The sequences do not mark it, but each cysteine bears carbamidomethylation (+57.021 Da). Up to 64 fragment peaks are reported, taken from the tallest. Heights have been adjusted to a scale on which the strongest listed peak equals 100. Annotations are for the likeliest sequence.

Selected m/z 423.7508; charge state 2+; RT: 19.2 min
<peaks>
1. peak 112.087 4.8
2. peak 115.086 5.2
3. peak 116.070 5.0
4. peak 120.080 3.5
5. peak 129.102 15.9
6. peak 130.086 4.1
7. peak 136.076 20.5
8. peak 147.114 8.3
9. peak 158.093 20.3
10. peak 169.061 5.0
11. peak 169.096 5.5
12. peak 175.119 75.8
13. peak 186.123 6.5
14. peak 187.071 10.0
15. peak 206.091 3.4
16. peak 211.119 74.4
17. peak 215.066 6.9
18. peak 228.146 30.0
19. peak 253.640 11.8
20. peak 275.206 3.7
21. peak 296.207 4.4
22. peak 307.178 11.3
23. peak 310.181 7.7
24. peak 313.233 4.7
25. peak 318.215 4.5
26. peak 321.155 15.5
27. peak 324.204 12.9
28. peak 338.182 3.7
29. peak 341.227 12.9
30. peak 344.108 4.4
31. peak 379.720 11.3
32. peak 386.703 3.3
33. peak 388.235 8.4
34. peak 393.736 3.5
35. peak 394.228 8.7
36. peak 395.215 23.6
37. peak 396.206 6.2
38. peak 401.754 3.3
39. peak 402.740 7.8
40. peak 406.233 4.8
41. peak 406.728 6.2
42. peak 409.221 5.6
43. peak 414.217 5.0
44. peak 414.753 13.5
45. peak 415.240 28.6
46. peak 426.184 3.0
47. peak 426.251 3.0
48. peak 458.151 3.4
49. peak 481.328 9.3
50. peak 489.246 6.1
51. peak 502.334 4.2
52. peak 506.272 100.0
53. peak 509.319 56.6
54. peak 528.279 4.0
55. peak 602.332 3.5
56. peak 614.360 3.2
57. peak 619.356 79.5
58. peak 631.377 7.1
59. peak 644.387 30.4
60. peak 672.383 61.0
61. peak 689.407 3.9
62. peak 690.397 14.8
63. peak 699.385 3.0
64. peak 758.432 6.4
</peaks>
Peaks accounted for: y1 = 175.119, y2 = 338.182, y3 = 409.221, y4 = 506.272, y4++ = 253.640, y5 = 619.356, y5++ = 310.181, y6++ = 388.235, b2 = 228.146, b3 = 341.227, b5 = 509.319, b6 = 672.383, y1-NH3 = 158.093, y2-NH3 = 321.155, y4-NH3 = 489.246, y5-NH3 = 602.332, y6-NH3 = 758.432, y6-NH3++ = 379.720, b2-NH3 = 211.119, b3-NH3 = 324.204, a3 = 313.233, a5 = 481.328, a6 = 644.387, precursor-NH3++ = 415.240, internal-PA = 169.096, immonium R-NH3 = 112.087, immonium Y = 136.076
Proposed sequence: ARLPAYR
Chance of being right: 99%
Modifications: none | Calculated mass: 845.4872 Da | Error: -0.1 ppm | Matched intensity: 75% | Measured neutral mass: 845.487 Da

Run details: Conditions of this sample: run type: standard. The fragmentation method was HCD. Sample: chemically synthesised peptides.